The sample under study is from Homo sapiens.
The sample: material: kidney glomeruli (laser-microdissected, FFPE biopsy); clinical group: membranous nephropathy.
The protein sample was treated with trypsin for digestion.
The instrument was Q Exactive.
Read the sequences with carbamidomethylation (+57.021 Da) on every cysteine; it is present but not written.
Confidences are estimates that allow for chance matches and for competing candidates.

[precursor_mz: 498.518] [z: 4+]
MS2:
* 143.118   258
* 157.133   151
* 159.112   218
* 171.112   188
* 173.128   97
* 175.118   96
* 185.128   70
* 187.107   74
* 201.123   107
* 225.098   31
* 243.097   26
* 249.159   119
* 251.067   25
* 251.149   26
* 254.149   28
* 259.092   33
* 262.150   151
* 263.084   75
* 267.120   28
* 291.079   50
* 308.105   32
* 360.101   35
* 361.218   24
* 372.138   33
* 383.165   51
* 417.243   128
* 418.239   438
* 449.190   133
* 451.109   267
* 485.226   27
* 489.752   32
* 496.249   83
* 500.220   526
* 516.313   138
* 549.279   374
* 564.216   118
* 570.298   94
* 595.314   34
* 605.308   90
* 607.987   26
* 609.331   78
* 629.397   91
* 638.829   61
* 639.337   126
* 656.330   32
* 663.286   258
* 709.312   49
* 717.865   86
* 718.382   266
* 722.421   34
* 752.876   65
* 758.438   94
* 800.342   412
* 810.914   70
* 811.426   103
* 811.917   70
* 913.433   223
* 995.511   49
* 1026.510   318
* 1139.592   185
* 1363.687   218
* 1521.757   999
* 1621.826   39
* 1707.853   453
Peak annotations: 143.12 is a2; 157.13 is internal AL-CO; 159.11 is internal SV-CO; 171.11 is b2; 173.13 is internal LS-CO; 175.12 is y1; 185.13 is internal AL; 187.11 is internal SV; 201.12 is internal LS; 225.10 is y3(2+); 251.15 is internal HL; 383.17 is internal SASH; 449.19 is y3; 564.22 is y4; 570.30 is y9(2+); 638.83 is y10(2+); 663.29 is y5; 717.87 is y12(2+); 752.88 is y13-NH3(2+); 800.34 is y6; 810.91 is y14(2+); 913.43 is y7; 1026.51 is y8; 1139.59 is y9; 1363.69 is y11; 1521.76 is y13; 1707.85 is y15
Candidate peptides:
1. VALSVSASHLLLHVDCNR (prob. 0.99)
Modified residues: only the fixed ones
Formula: C85H143N27O26S
Calculated monoisotopic mass: 1990.0418 Da
Intensity explained: 57%
Bonds covered: 15 of 17
From protein: Protein kinase C-binding protein NELL1 (NELL1, Q92832)
Position in protein: 152-169
Observed mass: 1990.043 Da
Stretches of unproven order: V1-A2, C16-N17